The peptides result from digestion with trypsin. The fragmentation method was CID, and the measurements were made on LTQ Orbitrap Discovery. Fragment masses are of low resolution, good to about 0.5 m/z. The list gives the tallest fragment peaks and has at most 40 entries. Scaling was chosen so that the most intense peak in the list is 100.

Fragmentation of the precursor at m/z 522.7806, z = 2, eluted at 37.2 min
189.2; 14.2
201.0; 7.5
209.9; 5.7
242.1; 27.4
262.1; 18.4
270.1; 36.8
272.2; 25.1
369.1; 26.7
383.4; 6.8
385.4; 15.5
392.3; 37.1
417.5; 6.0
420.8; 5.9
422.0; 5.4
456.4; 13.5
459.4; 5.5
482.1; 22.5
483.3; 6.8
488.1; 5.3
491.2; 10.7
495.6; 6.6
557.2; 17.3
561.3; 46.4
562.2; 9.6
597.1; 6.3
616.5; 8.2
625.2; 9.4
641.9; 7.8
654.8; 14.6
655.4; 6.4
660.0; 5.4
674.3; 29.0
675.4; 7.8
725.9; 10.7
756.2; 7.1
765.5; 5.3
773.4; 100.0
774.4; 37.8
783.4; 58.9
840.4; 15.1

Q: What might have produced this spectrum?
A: [Carbamidomethyl]-FGPETAIPR - very likely

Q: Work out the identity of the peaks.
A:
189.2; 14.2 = none
201.0; 7.5 = none
209.9; 5.7 = none
242.1; 27.4 = none
262.1; 18.4 = b(2)
270.1; 36.8 = y(5)-H2O^2
272.2; 25.1 = y(2)
369.1; 26.7 = none
383.4; 6.8 = none
385.4; 15.5 = y(3)
392.3; 37.1 = y(7)^2
417.5; 6.0 = none
420.8; 5.9 = y(8)^2
422.0; 5.4 = none
456.4; 13.5 = y(4)
459.4; 5.5 = none
482.1; 22.5 = none
483.3; 6.8 = none
488.1; 5.3 = b(4)
491.2; 10.7 = none
495.6; 6.6 = none
557.2; 17.3 = y(5)
561.3; 46.4 = a(5)
562.2; 9.6 = none
597.1; 6.3 = none
616.5; 8.2 = none
625.2; 9.4 = none
641.9; 7.8 = none
654.8; 14.6 = none
655.4; 6.4 = none
660.0; 5.4 = none
674.3; 29.0 = none
675.4; 7.8 = none
725.9; 10.7 = none
756.2; 7.1 = none
765.5; 5.3 = y(7)-H2O
773.4; 100.0 = b(7)
774.4; 37.8 = b(7) isotope
783.4; 58.9 = y(7)
840.4; 15.1 = y(8)

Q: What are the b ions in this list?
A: b2, b4 and b7.

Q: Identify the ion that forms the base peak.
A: That's b(7) at m/z 773.4, in other words the first 7 residues (FGPETAI), charge 1+.

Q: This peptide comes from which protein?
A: Coenzyme Q-binding protein COQ10 homolog B, mitochondrial (Coq10a, E9Q3H6), residues 241 to 249.

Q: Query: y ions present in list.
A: y2, y3, y4, y5, y7 and y8.